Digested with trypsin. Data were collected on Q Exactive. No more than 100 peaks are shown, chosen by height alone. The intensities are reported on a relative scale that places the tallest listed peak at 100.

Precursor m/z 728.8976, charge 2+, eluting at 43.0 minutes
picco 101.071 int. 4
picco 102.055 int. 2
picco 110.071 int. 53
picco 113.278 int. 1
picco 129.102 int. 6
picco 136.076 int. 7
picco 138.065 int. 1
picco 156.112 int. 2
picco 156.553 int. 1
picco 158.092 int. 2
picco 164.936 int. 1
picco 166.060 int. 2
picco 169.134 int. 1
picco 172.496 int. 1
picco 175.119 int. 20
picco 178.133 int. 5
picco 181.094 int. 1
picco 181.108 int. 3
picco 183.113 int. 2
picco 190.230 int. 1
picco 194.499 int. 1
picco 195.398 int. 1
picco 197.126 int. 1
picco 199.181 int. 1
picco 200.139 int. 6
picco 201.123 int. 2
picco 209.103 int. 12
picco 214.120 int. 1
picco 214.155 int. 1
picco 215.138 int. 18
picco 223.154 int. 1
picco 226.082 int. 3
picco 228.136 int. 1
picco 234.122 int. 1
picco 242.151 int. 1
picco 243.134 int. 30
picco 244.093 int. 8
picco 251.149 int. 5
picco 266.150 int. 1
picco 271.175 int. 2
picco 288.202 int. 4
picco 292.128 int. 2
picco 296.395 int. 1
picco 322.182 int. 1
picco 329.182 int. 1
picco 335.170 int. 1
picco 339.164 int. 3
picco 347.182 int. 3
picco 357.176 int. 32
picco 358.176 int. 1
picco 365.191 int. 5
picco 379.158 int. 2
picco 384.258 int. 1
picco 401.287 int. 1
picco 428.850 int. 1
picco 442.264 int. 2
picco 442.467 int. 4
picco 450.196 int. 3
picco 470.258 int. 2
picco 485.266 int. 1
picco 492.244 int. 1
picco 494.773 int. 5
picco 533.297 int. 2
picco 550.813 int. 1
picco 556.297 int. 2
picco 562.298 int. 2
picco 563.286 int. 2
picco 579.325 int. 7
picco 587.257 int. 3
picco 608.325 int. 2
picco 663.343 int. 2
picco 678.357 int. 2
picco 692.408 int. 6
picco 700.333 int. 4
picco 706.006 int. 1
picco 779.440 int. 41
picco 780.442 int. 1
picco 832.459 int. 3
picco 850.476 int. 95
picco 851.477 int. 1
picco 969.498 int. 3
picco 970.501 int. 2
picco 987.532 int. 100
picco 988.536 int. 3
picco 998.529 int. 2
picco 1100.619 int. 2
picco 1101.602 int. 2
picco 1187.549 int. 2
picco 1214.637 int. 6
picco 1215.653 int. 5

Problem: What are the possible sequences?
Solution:
1. IENLHASYQIIR (99%)

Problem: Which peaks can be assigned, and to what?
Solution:
987.53 y8
850.48 y7
110.07 immonium H
779.44 y6
357.18 b3
243.13 b2
175.12 y1
215.14 a2
209.10 internal HA
244.09 internal EN
136.08 immonium Y
200.14 internal NL-CO
692.41 y5
251.15 internal LH
365.19 internal NLH
101.07 immonium Q
288.20 y2
339.16 b3-H2O
181.11 internal HA-CO
226.08 internal EN-H2O
832.46 y7-H2O
988.54 y8 M+1
450.20 internal ASYQ
379.16 internal SYQ
271.18 y2-NH3
678.36 b6
1100.62 y9
102.06 immonium E
292.13 internal YQ
158.09 y1-NH3
442.26 a4
470.26 b4
485.27 y8-H2O^2+
401.29 y3
329.18 a3
492.24 internal SYQI
214.16 internal QI-CO
550.81 y9^2+
384.26 y3-NH3
223.15 internal LH-CO
228.14 internal NL
242.15 internal QI
851.48 y7 M+1
358.18 b3 M+1
780.44 y6 M+1